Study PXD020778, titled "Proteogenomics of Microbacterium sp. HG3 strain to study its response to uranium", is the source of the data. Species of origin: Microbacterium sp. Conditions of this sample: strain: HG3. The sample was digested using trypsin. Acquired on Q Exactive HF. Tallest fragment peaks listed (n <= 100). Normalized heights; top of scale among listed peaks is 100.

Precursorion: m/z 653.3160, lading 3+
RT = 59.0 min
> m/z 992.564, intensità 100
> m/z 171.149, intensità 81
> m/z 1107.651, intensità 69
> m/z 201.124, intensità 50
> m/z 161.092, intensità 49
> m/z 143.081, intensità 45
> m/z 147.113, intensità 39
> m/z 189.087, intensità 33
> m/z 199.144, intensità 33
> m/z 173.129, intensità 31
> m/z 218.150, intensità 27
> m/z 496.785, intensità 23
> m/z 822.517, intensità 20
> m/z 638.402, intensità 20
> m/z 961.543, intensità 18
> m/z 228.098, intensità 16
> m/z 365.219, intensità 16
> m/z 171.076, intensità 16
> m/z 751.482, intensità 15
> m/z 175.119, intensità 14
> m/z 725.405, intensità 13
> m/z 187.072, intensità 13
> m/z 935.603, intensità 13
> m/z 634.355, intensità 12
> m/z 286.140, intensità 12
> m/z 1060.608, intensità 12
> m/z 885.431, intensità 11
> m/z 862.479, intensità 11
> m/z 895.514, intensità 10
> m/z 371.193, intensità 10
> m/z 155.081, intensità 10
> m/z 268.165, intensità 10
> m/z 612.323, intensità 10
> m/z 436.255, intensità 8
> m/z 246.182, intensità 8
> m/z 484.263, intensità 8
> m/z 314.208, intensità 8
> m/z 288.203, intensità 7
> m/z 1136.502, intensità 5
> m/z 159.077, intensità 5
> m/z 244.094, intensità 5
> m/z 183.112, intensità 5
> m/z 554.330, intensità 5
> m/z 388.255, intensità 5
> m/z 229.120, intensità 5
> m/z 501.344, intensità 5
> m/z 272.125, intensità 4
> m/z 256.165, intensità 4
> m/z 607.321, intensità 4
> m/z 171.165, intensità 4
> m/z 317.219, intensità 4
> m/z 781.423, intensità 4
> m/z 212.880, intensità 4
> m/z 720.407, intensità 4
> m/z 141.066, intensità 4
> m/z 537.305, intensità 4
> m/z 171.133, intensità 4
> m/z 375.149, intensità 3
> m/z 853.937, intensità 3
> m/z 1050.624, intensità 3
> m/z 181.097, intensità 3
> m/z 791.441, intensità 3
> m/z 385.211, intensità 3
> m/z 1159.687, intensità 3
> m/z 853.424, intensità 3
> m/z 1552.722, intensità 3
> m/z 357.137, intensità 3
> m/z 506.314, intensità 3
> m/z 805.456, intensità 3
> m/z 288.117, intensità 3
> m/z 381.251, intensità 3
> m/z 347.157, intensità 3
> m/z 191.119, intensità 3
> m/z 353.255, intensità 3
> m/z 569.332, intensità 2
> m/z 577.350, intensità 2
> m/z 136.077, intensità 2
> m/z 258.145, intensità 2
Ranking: {"STGEVM[+15.9949]GIDRDFPTAFAK": "possible, 50%", "STGEVM[+15.9949]GLDRDFPTAFAK": "possible, 50%"}
Leucine and isoleucine cannot be told apart here.
Peak annotations (first sequence): 201.124 y2-NH3; 161.092 a2; 147.113 y1; 189.087 b2; 218.150 y2; 228.098 b3-H2O; 365.219 y3; 171.076 b2-H2O; 634.355 y6; 286.140 int GEV; 885.431 y16²⁺; 436.255 y4; 183.112 y3²⁺; 781.423 y7; 537.305 y5; 375.149 b4; 357.137 b4-H2O; 288.117 int TGE; 347.157 a4